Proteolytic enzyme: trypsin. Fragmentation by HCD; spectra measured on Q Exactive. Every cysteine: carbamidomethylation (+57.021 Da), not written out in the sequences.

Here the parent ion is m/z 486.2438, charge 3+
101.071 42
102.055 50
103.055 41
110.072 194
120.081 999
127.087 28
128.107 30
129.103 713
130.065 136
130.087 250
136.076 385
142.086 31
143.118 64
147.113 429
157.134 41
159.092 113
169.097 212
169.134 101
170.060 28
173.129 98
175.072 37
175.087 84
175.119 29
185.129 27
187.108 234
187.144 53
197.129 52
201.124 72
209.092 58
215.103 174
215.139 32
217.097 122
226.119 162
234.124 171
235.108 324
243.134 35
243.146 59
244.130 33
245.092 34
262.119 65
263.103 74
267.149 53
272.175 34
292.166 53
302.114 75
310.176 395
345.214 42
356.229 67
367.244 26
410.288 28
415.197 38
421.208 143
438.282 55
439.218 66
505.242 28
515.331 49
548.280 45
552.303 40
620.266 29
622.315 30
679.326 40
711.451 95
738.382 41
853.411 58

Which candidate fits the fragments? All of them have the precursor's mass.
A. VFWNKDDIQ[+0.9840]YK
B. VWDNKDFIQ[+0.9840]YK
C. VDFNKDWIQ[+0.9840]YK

Answer: C

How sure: firm
Fragment annotation:
| m/z | ion |
|---|---|
| 120.081 | imm. F |
| 129.103 | y1-H2O |
| 130.087 | y1-NH3 |
| 136.076 | imm. Y |
| 147.113 | y1 |
| 159.092 | imm. W |
| 187.108 | a2 |
| 215.103 | b2 |
| 215.139 | internal IQ[+0.9840]-CO |
| 234.124 | internal FN-CO |
| 235.108 | internal DF-CO |
| 243.134 | internal IQ[+0.9840] |
| 243.146 | internal NK |
| 244.130 | internal KD |
| 262.119 | internal FN |
| 263.103 | internal DF |
| 292.166 | y2-H2O |
| 302.114 | internal DW |
| 310.176 | y2 |
| 415.197 | internal DWI |
| 421.208 | y3-H2O |
| 439.218 | y3 |
| 505.242 | internal DFNK |
| 548.280 | y8^2 |
| 552.303 | y4 |
| 679.326 | y10^2 |
| 738.382 | y5 |
| 853.411 | y6 |